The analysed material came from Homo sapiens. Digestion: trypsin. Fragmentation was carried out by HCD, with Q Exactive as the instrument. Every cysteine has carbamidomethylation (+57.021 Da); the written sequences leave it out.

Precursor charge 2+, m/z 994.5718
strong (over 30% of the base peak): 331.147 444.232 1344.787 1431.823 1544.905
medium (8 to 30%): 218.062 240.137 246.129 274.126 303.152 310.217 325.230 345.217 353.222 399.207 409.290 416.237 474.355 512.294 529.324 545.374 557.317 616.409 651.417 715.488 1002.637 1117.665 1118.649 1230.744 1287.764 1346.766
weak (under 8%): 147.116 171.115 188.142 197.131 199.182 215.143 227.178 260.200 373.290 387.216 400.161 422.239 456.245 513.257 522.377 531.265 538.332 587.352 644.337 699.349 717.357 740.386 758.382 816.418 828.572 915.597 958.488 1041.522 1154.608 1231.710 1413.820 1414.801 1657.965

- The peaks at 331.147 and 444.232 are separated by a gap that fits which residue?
  They sit 113.085 apart, and that matches leucine or isoleucine (L/I) (residue mass 113.084).

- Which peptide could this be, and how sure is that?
  - IGCLLSGGLDSSLVAATLLK | near certain

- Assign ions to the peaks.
  y1	147.116
b2	171.115
internal TL-H2O	197.131
internal LL-CO	199.182
internal TL	215.143
internal GC	218.062
internal LL	227.178
internal CL-CO	246.129
y2	260.200
internal CL	274.126
a3	303.152
b3	331.147
a4	416.237
b4	444.232
a5	529.324
y5	545.374
b5	557.317
y6	616.409
b8-H2O	740.386
y9	915.597
y10	1002.637
y11	1117.665
y12	1230.744
y13	1287.764
y14	1344.787
y15-H2O	1413.820
y15-NH3	1414.801
y15	1431.823
y16	1544.905

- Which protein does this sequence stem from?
  Asparagine synthetase [glutamine-hydrolyzing] (ASNS, P08243), residues 253 to 272.

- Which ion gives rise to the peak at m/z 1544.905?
  You are looking at y16 at m/z 1544.905, which corresponds to the last 16 residues (LSGGLDSSLVAATLLK), charge 1+.